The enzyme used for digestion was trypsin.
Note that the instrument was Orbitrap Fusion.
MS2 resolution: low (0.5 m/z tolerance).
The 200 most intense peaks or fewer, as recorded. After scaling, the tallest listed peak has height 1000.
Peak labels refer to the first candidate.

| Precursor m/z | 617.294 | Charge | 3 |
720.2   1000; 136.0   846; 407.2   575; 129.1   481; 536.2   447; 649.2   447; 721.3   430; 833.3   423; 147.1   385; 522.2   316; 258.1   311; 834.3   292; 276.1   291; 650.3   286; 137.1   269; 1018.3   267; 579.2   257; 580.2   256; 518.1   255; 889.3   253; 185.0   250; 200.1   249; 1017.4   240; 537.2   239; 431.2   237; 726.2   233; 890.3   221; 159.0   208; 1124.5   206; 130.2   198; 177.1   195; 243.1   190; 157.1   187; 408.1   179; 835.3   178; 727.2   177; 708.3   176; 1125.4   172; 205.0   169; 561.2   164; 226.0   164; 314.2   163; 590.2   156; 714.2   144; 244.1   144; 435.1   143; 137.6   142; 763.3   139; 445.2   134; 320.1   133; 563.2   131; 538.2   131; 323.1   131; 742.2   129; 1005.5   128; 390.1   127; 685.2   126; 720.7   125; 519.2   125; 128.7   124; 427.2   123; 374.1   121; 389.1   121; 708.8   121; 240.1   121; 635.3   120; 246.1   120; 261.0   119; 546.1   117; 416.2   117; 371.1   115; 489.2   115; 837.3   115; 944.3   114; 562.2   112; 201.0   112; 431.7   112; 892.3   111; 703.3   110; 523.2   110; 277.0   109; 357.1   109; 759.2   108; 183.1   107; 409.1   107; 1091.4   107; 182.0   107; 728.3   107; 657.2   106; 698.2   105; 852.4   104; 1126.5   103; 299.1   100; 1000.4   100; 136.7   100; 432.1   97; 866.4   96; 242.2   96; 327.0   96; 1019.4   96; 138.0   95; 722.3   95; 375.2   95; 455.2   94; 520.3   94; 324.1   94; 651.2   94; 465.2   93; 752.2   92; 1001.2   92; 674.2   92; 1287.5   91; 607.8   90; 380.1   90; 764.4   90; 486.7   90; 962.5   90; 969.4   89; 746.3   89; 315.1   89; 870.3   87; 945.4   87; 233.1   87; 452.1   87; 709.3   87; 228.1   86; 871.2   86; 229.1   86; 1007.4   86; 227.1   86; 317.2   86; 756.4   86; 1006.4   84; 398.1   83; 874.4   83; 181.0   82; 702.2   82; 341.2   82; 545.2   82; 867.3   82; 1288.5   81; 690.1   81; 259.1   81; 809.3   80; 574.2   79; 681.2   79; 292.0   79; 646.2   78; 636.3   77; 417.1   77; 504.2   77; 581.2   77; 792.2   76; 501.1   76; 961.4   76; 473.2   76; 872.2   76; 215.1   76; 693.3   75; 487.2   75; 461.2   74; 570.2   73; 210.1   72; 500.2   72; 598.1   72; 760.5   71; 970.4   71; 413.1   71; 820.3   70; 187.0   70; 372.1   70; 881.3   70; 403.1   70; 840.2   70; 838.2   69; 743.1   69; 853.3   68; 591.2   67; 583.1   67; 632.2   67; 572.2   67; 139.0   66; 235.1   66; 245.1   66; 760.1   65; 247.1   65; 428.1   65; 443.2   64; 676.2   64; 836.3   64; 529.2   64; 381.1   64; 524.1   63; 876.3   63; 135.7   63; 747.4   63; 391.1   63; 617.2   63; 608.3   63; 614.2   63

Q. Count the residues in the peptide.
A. 15 amino acid residues.

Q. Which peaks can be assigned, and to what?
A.
147.1,y1
276.1,y2
407.2,y3
536.2,y4
649.2,y5
720.2,y6
833.3,y7
961.4,y8
1124.5,y9
205.0,b2
320.1,b3
435.1,b4
563.2,b5
726.2,b6
889.3,b7
445.2,b7²⁺
1017.4,b8
129.1,y1-H2O
258.1,y2-H2O
390.1,y3-NH3
518.1,y4-H2O
702.2,y6-H2O
703.3,y6-NH3
187.0,b2-H2O
545.2,b5-H2O
546.1,b5-NH3
292.0,a3
708.3,b6-H2O or y11²⁺
852.4,b14²⁺ or y14²⁺
136.0,imm(Y)
408.1,y3+i
834.3,y7+i
1125.4,y9+i

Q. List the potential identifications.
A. FGDDKYYQIALEMEK, 0.99

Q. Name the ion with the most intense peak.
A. The peak at m/z 720.2 is y6: the last 6 residues (ALEMEK), charge 1+.

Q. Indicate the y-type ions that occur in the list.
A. y1, y2, y3, y4, y5, y6, y7, y8 and y9.

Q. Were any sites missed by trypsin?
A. 1 (after K5).

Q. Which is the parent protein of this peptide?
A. Citrate synthase (Tery_1580, Q115G4), residues 287 to 301.